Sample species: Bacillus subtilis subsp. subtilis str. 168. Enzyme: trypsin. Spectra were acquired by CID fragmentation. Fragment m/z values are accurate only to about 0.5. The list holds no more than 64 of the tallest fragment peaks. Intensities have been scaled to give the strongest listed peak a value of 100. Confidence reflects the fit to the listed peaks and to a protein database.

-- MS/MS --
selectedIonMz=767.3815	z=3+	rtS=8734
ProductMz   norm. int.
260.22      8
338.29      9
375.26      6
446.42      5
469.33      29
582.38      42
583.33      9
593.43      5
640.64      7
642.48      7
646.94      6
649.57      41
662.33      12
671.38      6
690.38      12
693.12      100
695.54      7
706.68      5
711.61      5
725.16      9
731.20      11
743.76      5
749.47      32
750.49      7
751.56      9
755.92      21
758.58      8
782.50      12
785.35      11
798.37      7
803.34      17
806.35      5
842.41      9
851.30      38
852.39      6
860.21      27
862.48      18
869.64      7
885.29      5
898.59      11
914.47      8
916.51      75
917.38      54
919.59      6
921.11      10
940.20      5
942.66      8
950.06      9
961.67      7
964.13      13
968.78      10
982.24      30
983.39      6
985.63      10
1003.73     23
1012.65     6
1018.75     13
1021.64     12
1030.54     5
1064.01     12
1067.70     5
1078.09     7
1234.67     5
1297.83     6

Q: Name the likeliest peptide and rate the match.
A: AGLAFTEILSPEEC[+57.0215]SILMYR (secure)

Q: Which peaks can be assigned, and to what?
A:
ion	m/z
y11++	693.12
b17++ or b9	916.51
y4	582.38
y10++	649.57
b16-H2O++	851.30
y12++	749.47
b18++	982.24
y3	469.33
b16++	860.21
b10	1003.73
b15++ or b8	803.34
y6	782.50
b19++	1064.01
b7	690.38
b9-H2O	898.59
y15++	921.11
b10-H2O or y16-H2O++	985.63
y2	338.29
y4 13C	583.33
y7	942.66
y5	695.54

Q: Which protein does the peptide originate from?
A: 5-dehydro-2-deoxygluconokinase (iolC, P42414), residues 98 to 117.